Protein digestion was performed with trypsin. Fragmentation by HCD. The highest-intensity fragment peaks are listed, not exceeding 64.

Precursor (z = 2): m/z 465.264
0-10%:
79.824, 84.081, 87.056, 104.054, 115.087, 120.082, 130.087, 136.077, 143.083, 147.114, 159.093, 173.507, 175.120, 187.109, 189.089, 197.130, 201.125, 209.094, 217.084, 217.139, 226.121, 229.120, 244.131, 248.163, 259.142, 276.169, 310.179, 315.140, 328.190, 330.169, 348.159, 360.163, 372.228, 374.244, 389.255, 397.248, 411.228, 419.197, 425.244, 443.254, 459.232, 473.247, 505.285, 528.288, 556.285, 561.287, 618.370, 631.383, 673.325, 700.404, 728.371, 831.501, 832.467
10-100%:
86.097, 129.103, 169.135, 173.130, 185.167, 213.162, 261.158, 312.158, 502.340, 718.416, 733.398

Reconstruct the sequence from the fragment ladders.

Precursor m/z 465.264, charge 2+, neutral mass 928.513 Da.

y ions in order from the C-terminus, measured from water plus a proton (19.018):
y1 147.114: +128.096 = K
y2 261.158: +114.044 = N
y3 374.244: +113.086 = L/I
y4 505.285: +131.041 = M
y5 618.370: +113.085 = L/I
y6 733.398: +115.028 = D
y7 832.467: +99.069 = V
Beyond the last y ion, up to the whole peptide (MH+): 97.05 = P

Here is the b series, read from the N-terminus and starting from a proton (1.007):
b2 197.130: +196.123 = a gap, perhaps P + V
b3 312.158: +115.028 = D
b4 425.244: +113.086 = L/I
b5 556.285: +131.041 = M
Whole peptide (MH+, less water) minus the last b ion: 355.23 = a gap of unknown composition

We match the spectrum to PVDLMLNK, calculated mass 928.505 Da. The steps do not tell L from I, so the letters chosen there are not shown by the ladders.

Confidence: almost certain
Matched peaks:
imm L/I	86.097
a2+	169.135
y6+	733.398
y1-H2O+	129.103
b3+	312.158
y2+	261.158
int(DLM)	360.163
y7+	832.467
b2+	197.130
y1+	147.114
b4+	425.244
y3+	374.244
imm K-NH3	84.081
y4+	505.285
y1-NH3+	130.087
y5+	618.370
y2-NH3+	244.131
int(VDL)	328.190
b5+	556.285
imm M	104.054
a4+	397.248
a5+	528.288
int(DLML)	473.247
imm N	87.056
int(VDLM)	459.232